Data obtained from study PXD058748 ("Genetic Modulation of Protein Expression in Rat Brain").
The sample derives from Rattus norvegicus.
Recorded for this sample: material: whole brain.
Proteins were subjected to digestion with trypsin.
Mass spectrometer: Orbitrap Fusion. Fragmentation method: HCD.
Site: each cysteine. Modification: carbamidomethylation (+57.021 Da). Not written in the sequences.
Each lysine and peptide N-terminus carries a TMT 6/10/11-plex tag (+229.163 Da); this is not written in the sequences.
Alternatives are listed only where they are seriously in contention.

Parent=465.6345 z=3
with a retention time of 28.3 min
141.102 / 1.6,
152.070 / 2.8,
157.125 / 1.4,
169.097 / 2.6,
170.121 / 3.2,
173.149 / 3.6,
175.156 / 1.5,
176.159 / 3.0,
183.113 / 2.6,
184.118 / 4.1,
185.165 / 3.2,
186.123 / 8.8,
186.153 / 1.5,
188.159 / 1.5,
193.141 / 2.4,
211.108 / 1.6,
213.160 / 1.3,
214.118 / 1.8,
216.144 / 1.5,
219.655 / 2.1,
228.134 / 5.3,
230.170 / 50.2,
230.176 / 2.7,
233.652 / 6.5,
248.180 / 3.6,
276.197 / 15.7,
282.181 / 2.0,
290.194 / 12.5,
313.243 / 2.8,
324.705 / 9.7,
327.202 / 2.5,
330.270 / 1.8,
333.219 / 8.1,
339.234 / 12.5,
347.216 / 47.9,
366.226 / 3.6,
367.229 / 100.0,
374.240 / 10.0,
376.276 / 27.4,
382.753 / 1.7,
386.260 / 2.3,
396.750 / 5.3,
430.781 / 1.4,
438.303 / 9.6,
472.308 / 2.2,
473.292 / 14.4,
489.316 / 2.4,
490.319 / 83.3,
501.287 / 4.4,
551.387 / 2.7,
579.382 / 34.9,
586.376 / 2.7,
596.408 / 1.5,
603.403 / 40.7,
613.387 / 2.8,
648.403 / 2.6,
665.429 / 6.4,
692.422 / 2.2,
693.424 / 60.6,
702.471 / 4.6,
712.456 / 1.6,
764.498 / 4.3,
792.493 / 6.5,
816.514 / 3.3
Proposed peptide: HVLNVLNK, confident, 99%
PTMs: only the fixed ones
Elemental formula: C58[13C]8H113N15[15N]2O15
Theoretical neutral mass: 1393.8811 Da
Error: +0.4 ppm
Cleavages seen: 7 of 7
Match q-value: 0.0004
Protein match: Glutathione synthetase (Gss, P46413)
Taxon: Rattus norvegicus
Measured neutral mass: 1393.882 Da
Interpreted peaks: 367.229: b1, 490.319: y2, 693.424: b4, 230.170: tag ion, 347.216: b4 2+, 603.403: y3, 579.382: b3, 376.276: y1, 473.292: y2-NH3, 339.234: a1, 290.194: b3 2+, 438.303: a2, 186.123: internal NV-CO, 792.493: b5, 233.652: b2 2+, 665.429: a4, 228.134: internal LN, 396.750: b5 2+, 702.471: y4, 764.498: a5, 184.118: b1 2+, 816.514: y5, 185.165: internal VL-CO, 551.387: a3, 586.376: y3-NH3, 327.202: internal VLN, 472.308: y2-H2O, 214.118: internal NV, 213.160: internal VL